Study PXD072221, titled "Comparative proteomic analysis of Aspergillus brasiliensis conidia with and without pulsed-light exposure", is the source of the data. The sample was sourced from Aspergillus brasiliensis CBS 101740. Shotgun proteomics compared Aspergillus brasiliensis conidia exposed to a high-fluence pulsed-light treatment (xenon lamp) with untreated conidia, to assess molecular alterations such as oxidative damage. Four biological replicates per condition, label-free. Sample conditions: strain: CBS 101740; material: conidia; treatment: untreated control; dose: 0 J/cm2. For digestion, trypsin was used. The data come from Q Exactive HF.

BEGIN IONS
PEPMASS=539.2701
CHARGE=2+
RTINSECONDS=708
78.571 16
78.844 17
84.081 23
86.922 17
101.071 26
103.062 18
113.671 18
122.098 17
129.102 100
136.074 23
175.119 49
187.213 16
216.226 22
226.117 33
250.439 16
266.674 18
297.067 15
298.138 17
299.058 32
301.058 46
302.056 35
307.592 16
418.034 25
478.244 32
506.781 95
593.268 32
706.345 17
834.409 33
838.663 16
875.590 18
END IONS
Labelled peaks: {"y(1)": 175.119, "y(4)": 478.244, "y(5)": 593.268, "y(6)": 706.345, "y(7)": 834.409, "b(2)-H2O": 226.117, "imm(K-NH3)": 84.081, "imm(Q)": 101.071}
Hits: {"DKQLDTMAR": "98%"}
Molecular formula: C43H76N14O16S
Calculated monoisotopic mass: 1076.5284 Da
Explained intensity: 29%
Bonds covered: 5 of 8
Organism: Aspergillus brasiliensis
Measured neutral mass: 1076.526 Da
Order not fixed by the main ion series: D1-K2, T6-A8